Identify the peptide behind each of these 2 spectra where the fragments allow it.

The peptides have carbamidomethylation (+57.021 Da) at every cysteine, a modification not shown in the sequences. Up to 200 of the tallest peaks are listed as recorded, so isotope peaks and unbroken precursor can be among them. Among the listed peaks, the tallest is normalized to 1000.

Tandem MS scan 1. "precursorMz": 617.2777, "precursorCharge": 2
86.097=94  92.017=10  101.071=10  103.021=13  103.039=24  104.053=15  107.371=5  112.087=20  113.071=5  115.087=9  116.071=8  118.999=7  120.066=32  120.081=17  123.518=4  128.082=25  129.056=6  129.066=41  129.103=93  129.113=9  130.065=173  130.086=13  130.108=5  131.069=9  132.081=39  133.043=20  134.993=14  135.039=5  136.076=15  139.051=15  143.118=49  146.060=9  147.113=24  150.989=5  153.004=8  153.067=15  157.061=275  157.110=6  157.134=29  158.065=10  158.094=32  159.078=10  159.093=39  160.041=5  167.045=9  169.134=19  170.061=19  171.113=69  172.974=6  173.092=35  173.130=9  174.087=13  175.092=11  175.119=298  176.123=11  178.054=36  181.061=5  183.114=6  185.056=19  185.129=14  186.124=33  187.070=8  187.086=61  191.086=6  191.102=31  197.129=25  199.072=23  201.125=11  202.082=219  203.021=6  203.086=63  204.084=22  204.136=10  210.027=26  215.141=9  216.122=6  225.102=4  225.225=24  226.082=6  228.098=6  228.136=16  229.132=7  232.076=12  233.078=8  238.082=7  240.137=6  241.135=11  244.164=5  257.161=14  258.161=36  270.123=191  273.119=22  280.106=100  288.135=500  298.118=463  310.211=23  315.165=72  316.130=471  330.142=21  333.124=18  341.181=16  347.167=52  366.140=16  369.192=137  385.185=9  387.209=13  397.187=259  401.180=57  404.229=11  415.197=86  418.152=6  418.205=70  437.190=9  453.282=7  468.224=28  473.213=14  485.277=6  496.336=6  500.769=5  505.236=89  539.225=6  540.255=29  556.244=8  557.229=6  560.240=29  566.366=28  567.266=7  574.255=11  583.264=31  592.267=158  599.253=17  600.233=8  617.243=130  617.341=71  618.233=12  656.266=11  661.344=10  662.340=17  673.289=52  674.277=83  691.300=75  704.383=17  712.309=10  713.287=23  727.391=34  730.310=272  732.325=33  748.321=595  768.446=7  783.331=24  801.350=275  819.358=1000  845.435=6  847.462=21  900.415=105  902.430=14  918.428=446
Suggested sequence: unassigned
Measured neutral mass: 1232.541 Da

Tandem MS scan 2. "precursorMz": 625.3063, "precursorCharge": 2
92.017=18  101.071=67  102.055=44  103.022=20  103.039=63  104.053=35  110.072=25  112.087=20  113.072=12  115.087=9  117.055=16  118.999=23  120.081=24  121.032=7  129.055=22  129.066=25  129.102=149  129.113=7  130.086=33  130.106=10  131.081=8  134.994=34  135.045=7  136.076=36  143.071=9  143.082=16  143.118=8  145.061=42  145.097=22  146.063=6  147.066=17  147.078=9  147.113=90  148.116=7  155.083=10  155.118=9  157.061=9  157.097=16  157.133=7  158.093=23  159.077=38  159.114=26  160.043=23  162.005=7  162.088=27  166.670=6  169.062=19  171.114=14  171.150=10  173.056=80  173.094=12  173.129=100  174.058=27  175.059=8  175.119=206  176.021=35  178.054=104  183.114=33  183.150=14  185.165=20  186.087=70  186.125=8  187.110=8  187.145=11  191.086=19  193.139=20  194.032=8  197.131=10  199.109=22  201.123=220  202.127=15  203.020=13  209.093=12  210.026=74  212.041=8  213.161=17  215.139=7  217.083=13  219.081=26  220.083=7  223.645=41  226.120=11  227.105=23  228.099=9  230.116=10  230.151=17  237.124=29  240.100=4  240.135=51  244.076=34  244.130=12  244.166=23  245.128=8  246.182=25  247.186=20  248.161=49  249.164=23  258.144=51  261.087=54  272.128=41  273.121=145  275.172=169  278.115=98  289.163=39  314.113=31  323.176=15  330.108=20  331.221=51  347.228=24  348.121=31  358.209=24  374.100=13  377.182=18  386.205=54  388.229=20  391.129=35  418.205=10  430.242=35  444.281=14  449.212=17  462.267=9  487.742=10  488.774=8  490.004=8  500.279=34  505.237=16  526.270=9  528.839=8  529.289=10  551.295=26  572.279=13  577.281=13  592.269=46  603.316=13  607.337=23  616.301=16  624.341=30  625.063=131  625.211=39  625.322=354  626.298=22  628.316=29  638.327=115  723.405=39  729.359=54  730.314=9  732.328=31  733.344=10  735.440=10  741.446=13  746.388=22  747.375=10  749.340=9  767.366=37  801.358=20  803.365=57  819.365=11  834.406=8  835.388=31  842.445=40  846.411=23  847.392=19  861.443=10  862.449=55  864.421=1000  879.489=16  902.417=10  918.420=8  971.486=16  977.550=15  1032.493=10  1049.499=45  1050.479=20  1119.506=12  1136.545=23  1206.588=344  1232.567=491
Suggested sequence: unassigned
Measured neutral mass: 1248.598 Da

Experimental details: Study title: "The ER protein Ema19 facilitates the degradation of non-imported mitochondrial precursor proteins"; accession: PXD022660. The study covers Chlamydomonas reinhardtii and Saccharomyces cerevisiae. Proteins were subjected to digestion with trypsin. Mass spectrometer used: Q Exactive HF. These are deconvoluted peaks, so an ion of higher charge, the precursor included, can appear at its 1+ m/z.